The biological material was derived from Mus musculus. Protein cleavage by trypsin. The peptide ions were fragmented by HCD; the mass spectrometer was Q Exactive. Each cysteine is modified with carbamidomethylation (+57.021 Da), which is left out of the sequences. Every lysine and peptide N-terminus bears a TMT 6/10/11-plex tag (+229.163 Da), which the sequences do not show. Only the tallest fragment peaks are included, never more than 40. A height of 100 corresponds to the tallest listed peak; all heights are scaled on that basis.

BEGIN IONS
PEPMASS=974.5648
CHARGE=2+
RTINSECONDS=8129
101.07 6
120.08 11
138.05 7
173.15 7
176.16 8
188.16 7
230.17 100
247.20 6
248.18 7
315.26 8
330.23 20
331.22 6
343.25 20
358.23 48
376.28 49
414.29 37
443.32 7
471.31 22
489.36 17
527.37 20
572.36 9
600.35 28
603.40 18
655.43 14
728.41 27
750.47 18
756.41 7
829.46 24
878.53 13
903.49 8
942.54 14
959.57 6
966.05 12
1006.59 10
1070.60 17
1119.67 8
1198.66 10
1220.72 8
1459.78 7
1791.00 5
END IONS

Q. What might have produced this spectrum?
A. QLEQTLQQFNIK - 0.99

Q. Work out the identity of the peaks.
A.
230.17 cleaved tag
376.28 y1
358.23 b1
600.35 b3
728.41 b4
829.46 b5
471.31 b2
330.23 a1
603.40 y3
750.47 y4
1070.60 b7
489.36 y2
942.54 b6
878.53 y5
966.05 precursor-NH3^2+
120.08 immonium F
1198.66 b8
1006.59 y6
572.36 a3
1119.67 y7
1220.72 y8
443.32 a2
1459.78 b10
101.07 immonium Q

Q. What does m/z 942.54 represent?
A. At m/z 942.54: b6, corresponding to the first 6 residues (QLEQTL), charge 1+.

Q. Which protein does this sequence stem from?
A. Arfaptin-2 (Arfip2, Q8K221), residues 315 to 326.